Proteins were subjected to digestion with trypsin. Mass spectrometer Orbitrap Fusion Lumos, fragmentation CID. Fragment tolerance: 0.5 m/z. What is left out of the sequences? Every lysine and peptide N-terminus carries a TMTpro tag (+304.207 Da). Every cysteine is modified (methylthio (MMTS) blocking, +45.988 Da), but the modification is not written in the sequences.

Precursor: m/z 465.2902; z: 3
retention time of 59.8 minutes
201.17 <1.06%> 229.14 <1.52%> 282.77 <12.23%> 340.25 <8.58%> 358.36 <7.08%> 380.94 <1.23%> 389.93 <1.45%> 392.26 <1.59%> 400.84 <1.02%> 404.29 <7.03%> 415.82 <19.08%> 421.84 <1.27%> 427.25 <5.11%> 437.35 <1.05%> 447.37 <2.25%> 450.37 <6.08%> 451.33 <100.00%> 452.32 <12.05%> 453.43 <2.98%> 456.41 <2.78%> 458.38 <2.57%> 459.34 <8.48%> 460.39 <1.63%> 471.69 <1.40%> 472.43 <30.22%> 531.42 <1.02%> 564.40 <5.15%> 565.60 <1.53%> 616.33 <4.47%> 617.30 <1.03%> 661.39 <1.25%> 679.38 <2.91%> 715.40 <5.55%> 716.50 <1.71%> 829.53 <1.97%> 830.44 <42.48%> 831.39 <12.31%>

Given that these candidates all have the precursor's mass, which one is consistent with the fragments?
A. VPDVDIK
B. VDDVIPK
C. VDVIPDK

Final answer: A, VPDVDIK. Counting the matched b and y ions gives 11 for A, 4 for B and 2 for C.

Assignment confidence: firm
Identified fragments: 282.77 y2^2; 340.25 y3^2; 358.36 b4^2; 404.29 b1; 415.82 b5^2; 447.37 y5^2; 451.33 y1; 452.32 y1+i; 459.34 precursor-18^3; 472.43 b6^2; 564.40 y2; 616.33 b3; 617.30 b3+i; 679.38 y3; 715.40 b4; 716.50 b4+i; 830.44 b5; 831.39 b5+i